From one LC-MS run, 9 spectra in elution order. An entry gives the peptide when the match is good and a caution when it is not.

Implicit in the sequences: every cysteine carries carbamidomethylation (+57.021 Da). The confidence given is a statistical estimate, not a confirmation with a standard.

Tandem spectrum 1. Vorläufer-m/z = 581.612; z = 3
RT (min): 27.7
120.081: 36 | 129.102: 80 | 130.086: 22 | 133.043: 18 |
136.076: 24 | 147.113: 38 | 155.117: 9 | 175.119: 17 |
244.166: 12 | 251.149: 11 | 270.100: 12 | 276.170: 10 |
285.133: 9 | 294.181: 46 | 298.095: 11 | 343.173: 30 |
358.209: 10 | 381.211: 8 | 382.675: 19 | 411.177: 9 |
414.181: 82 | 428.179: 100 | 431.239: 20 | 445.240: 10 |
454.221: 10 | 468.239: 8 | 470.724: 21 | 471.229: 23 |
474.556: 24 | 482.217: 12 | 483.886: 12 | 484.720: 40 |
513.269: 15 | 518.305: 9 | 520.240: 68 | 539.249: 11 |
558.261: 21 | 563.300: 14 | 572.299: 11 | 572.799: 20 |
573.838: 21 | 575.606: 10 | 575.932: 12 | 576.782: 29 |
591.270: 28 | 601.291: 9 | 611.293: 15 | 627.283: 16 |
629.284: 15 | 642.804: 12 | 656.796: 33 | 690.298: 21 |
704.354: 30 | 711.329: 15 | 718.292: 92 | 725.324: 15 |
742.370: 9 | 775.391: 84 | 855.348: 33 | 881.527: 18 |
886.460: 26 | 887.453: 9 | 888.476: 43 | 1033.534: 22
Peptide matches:
1. RADQSCHLAICHFK - very strong, 99%
Modifications: only the fixed ones; Intensity explained: 66%
Annotation: {"imm F": 120.081, "y(1)-H2O": 129.102, "y(1)-NH3": 130.086, "imm C(cam)": 133.043, "y(1)": 147.113, "internal HL": 251.149, "internal CH-CO": 270.100, "internal HF": 285.133, "y(2)": 294.181, "internal CH": 298.095, "b(3)": 343.173, "internal CHL": 411.177, "b(7)²⁺": 428.179, "y(3)": 431.239, "b(4)": 471.229, "internal CHLA": 482.217, "b(8)²⁺": 484.720, "y(8)²⁺": 513.269, "b(9)²⁺": 520.240, "b(5)": 558.261, "parent-H2O³⁺": 575.606, "parent-NH3³⁺": 575.932, "b(10)²⁺": 576.782, "y(4)": 591.270, "b(11)²⁺": 656.796, "a(6)": 690.298, "y(5)": 704.354, "b(6)": 718.292, "b(12)²⁺": 725.324, "y(6)": 775.391, "b(7)": 855.348, "y(7)": 888.476}
Likely interfering peptide: KFAELQSPNK, charge 2, m/z 581.32; its peaks: b(2) 276.170, y(3) 358.209, y(4) 445.240, y(8) 886.460, y(9) 1033.534

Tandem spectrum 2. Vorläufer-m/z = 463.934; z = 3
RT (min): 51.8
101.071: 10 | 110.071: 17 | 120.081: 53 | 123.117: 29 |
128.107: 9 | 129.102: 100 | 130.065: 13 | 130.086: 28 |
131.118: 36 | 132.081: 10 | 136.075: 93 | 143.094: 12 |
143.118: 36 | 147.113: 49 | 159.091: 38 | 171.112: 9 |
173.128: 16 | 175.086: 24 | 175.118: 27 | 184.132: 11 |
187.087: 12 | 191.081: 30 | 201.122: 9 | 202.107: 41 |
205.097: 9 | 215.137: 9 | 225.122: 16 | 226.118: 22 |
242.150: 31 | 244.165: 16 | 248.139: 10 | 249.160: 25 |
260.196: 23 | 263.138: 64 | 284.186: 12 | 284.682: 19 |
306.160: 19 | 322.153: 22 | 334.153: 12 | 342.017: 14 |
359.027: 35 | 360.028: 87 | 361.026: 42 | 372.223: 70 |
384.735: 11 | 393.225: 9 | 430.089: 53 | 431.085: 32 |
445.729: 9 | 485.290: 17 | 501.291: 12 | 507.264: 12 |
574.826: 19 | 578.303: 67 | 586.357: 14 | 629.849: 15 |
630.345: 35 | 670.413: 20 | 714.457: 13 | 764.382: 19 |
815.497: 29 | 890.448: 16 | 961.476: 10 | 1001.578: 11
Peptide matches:
1. LQFWTKTLPQK - very strong, 99%
Modifications: none; Intensity explained: 32%
Annotation: {"imm Q": 101.071, "imm F": 120.081, "y(1)-H2O": 129.102, "y(1)-NH3": 130.086, "y(1)": 147.113, "imm W": 159.091, "b(2)-NH3": 225.122, "b(2)": 242.150, "y(3)": 372.223, "y(8)²⁺": 501.291, "y(9)²⁺": 574.826, "y(5)": 586.357, "y(10)-H2O²⁺": 629.849, "y(10)-NH3²⁺": 630.345, "y(6)": 714.457, "y(7)": 815.497, "y(8)": 1001.578}
Likely interfering peptide: YWANFAR, charge 2, m/z 464.23; its peaks: y(1) 175.118, y(3) 393.225, y(4) 507.264, y(5) 578.303, y(6) 764.382

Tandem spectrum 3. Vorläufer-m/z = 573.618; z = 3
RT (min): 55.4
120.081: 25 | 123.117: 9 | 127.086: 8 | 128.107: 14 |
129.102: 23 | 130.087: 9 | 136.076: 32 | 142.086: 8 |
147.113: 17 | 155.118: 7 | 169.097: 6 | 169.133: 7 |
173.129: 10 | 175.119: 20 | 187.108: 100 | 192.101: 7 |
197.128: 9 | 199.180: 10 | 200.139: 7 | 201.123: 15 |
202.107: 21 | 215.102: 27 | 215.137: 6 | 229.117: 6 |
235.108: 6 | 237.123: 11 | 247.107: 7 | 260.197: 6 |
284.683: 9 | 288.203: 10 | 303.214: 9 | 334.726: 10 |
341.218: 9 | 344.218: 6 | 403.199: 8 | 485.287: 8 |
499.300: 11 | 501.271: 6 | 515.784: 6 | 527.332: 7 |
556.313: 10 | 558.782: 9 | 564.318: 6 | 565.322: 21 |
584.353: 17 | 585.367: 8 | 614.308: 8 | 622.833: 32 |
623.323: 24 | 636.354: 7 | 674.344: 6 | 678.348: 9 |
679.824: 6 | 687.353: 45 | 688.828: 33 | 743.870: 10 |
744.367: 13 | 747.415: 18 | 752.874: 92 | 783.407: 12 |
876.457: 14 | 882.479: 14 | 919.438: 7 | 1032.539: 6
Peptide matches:
1. DVMEDVVEDRLDRK - very strong, 99%
Modifications: none; Intensity explained: 47%
Annotation: {"y(1)-H2O": 129.102, "y(1)-NH3": 130.087, "y(1)": 147.113, "a(2)": 187.108, "internal VE-CO": 201.123, "b(2)": 215.102, "internal VE": 229.117, "y(2)": 303.214, "y(5)²⁺": 344.218, "y(8)²⁺": 515.784, "y(9)-H2O²⁺": 556.313, "y(9)²⁺": 565.322, "y(10)²⁺": 622.833, "y(11)-H2O²⁺": 678.348, "y(11)²⁺": 687.353, "y(12)-H2O²⁺": 743.870, "y(12)-NH3²⁺": 744.367, "y(12)²⁺": 752.874}

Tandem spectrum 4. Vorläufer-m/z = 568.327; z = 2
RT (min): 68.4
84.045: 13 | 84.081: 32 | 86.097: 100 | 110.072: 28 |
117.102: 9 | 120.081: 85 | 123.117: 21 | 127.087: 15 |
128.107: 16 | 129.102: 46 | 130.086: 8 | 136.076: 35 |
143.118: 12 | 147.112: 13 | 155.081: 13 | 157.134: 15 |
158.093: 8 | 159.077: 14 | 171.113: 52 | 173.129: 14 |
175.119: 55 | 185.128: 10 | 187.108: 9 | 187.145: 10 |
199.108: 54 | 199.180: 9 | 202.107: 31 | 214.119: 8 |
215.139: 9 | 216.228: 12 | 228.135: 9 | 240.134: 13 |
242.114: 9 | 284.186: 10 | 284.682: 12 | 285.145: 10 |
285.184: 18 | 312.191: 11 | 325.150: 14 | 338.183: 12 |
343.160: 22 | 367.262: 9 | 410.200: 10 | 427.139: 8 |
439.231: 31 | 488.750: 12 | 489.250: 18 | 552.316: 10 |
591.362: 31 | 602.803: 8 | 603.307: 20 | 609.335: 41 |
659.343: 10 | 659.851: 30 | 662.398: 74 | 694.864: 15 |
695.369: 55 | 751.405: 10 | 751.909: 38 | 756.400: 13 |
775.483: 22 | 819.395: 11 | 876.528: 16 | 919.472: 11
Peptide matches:
1. TGTTIAGLVFR - very strong, 99%
Modifications: none; Intensity explained: 31%
Annotation: {"imm L/I": 86.097, "imm F": 120.081, "y(1)-NH3": 158.093, "b(2)": 159.077, "y(1)": 175.119, "b(3)-H2O": 242.114, "b(4)-H2O": 343.160, "y(5)": 591.362, "y(6)": 662.398, "y(7)": 775.483, "y(8)": 876.528}
Likely interfering peptide: VCEHLNLLEKDYFGLTYR, charge 4, m/z 568.29; its peaks: y(2) 338.183, y(3) 439.231, y(4) 552.316, y(5) 609.335, y(6) 756.400, y(7) 919.472

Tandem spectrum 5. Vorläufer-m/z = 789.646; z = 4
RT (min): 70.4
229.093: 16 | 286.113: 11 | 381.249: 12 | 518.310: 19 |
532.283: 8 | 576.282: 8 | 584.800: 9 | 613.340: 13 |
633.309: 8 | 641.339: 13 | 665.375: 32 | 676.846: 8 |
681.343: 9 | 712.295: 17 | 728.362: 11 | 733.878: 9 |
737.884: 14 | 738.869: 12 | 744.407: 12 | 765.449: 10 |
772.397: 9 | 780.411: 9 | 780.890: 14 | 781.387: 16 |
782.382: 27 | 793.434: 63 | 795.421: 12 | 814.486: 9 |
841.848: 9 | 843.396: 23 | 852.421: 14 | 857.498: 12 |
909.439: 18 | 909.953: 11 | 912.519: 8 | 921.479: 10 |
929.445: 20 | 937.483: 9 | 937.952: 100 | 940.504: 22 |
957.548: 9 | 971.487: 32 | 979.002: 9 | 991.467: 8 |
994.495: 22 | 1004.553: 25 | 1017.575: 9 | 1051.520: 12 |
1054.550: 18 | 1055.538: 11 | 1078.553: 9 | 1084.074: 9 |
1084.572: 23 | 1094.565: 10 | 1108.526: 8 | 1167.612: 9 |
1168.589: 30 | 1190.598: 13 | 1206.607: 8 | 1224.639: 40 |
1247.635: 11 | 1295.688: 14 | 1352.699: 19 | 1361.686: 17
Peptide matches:
1. RLFTFQFNNLGNNDINYIKDDTSHIR - very strong, 99%
Modifications: none; Intensity explained: 56%
Annotation: {"internal NN": 229.093, "internal GNN": 286.113, "b(4)": 518.310, "b(9)-NH3²⁺": 576.282, "b(9)²⁺": 584.800, "y(5)": 613.340, "b(10)²⁺": 641.339, "b(5)": 665.375, "y(11)²⁺": 681.343, "y(6)": 728.362, "y(12)²⁺": 737.884, "b(6)": 793.434, "y(7)": 843.396, "y(14)²⁺": 852.421, "y(15)²⁺": 909.439, "y(16)-NH3²⁺": 929.445, "y(16)²⁺": 937.952, "b(7)": 940.504, "y(8)": 971.487, "y(17)²⁺": 994.495, "y(18)²⁺": 1051.520, "b(8)": 1054.550, "y(9)": 1084.572, "y(19)²⁺": 1108.526, "b(9)": 1168.589, "y(10)": 1247.635, "y(11)": 1361.686}

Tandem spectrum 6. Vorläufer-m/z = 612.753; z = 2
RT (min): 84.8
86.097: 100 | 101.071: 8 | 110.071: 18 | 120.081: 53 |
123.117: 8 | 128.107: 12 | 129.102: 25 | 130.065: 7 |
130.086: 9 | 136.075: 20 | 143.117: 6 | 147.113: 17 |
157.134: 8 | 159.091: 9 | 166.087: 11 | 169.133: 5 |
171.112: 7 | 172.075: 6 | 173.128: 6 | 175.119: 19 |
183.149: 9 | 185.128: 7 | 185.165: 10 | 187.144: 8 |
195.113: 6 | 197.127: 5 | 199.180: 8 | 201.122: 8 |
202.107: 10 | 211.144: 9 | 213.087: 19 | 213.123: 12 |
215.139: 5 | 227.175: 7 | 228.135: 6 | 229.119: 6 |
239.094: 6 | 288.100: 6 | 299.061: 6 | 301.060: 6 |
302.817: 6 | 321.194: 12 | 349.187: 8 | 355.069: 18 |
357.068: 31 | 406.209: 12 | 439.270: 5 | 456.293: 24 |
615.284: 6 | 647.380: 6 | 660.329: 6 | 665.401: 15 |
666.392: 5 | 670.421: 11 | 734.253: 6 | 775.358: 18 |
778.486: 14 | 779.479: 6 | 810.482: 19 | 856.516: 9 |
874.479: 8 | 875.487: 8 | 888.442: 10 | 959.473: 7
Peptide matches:
1. QDWGSCPDIF - weak, 60%
Annotation: {"imm L/I": 86.097, "a(1)": 101.071, "imm F": 120.081, "imm W": 159.091, "y(1)": 166.087, "b(6)": 734.253}

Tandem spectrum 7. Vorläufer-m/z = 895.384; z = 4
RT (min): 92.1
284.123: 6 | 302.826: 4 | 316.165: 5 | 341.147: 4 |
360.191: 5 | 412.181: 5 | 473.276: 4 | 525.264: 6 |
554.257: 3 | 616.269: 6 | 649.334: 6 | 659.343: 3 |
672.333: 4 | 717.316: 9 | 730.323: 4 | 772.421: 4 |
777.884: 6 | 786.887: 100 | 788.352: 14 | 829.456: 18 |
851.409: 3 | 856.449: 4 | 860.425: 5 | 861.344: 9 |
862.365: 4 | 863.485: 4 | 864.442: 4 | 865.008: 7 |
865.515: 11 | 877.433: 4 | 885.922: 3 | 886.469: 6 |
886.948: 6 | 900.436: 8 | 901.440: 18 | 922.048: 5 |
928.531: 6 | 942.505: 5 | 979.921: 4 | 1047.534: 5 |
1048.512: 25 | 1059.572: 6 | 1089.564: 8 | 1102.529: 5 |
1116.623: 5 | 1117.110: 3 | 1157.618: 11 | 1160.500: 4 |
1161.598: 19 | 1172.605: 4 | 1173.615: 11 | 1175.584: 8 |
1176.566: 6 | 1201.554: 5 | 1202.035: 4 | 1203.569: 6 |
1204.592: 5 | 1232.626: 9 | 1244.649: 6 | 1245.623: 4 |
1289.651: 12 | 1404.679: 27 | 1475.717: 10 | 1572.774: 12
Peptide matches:
1. M(+15.99)M(+15.99)LPPECGDLLMEEYMGDTEDPETLQAQFR - very weak, 15%
2. MMLPPECGDLLM(+15.99)EEYM(+15.99)GDTEDPETLQAQFR - very weak, 10%
3. MM(+15.99)LPPECGDLLM(+15.99)EEYMGDTEDPETLQAQFR - very weak, 10%
4. M(+15.99)MLPPECGDLLM(+15.99)EEYMGDTEDPETLQAQFR - very weak, 10%
Annotation, taking the likeliest candidate: {"y(5)": 649.334, "y(7)": 863.485, "y(9)": 1089.564, "y(20)²⁺": 1202.035, "y(10)": 1204.592}

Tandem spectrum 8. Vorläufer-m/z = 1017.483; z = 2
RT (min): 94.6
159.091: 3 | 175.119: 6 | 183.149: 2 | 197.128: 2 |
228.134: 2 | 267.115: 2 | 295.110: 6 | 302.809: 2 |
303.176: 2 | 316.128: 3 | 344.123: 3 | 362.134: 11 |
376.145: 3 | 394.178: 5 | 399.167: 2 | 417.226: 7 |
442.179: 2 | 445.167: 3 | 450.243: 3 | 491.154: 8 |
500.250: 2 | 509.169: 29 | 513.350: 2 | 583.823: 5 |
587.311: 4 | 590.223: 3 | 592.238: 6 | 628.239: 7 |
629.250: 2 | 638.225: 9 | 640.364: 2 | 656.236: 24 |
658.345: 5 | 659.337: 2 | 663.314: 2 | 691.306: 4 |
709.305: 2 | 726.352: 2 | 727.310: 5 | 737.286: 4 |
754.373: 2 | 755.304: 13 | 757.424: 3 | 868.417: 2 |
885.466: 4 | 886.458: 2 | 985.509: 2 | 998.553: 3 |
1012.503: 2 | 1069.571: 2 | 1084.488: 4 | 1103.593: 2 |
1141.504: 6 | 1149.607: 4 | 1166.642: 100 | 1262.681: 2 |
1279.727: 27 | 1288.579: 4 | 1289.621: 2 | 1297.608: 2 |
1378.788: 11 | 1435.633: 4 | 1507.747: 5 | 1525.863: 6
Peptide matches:
1. LAWEVFFGPCTPYQYR - strong, 90%
Modifications: only the fixed ones; Intensity explained: 8%
Annotation: {"imm W": 159.091, "y(1)": 175.119, "b(4)": 500.250, "y(5)": 726.352, "y(8)": 1084.488, "y(9)": 1141.504, "y(10)": 1288.579, "y(11)": 1435.633}

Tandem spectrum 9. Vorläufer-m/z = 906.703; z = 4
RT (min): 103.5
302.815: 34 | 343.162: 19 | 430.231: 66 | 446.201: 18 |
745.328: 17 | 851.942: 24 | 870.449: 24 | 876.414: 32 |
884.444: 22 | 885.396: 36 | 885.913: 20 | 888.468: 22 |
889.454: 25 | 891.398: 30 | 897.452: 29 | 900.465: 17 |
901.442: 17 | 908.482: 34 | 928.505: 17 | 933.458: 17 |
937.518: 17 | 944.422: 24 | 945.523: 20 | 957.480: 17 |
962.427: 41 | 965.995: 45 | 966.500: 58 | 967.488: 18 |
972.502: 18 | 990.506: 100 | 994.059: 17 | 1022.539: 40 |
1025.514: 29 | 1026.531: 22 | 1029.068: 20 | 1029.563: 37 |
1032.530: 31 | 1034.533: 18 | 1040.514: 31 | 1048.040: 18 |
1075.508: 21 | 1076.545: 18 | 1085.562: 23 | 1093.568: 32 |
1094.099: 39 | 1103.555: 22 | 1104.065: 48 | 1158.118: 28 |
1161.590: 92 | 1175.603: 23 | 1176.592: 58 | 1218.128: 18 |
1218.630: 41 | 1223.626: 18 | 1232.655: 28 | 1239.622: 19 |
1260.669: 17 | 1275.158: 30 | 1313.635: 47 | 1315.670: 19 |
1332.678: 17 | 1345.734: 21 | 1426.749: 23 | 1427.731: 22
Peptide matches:
1. TACTNTLEALNLDYLDLYLIHWPMGFKPGEK - very strong, 99%
Modifications: only the fixed ones; Intensity explained: 50%
Annotation: {"internal NLD": 343.162, "y(4)": 430.231, "b(7)-NH3": 745.328, "y(14)²⁺": 851.942, "y(8)-NH3": 876.414, "b(8)": 891.398, "y(15)²⁺": 908.482, "b(9)-H2O": 944.422, "y(16)-NH3²⁺": 957.480, "b(9)": 962.427, "y(16)²⁺": 965.995, "y(16)²⁺ 13C": 966.500, "y(9)-H2O": 972.502, "y(9)": 990.506, "y(17)²⁺": 1022.539, "b(10)": 1075.508, "y(18)²⁺": 1104.065, "y(19)²⁺": 1161.590, "y(10)": 1176.592, "y(20)²⁺": 1218.128, "y(20)²⁺ 13C": 1218.630, "y(21)²⁺": 1275.158, "y(11)": 1313.635, "y(12)": 1426.749}

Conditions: Species: Mus musculus. Sample details: strain: C57BL/6; material: jejunum enterocytes. The digesting enzyme was trypsin. Fragmentation method: HCD.